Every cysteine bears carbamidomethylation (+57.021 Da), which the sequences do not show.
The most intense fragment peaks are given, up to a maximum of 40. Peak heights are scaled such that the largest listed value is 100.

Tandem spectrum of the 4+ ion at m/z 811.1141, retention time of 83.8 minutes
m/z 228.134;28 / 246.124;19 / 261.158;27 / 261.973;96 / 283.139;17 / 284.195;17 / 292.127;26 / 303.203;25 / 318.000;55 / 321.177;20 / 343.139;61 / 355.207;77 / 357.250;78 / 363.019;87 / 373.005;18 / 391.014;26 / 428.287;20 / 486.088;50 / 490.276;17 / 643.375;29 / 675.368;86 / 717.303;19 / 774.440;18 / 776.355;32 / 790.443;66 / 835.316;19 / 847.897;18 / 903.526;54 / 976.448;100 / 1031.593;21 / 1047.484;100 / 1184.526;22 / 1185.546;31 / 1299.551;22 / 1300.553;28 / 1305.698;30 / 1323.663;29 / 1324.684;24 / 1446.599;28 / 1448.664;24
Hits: {"SSWCYTHSLDGAGLFLFDHAAEEYEHAK": 0.90}
Cleavages seen: 7 of 27 | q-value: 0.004 | Protein match: Bacterial non-heme ferritin (ftnA, P52093) | Protein positions: 28-55 | Protein's organism: Helicobacter pylori | Specificity: one end was not made by the enzyme | Residues the ladder does not order: S1-L16, A21-E22, E23-E25, H26-K28
Peaks accounted for: y3 (355.207), y6 (776.355), y8 (976.448), y9 (1047.484), y10 (1184.526), y11 (1299.551), y12 (1446.599), b3-H2O (343.139), y10 isotope (1185.546), y11 isotope (1300.553)

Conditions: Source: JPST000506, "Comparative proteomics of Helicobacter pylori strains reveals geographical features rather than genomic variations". Sample conditions: organism: Helicobacter pylori. Cleavage enzyme: trypsin.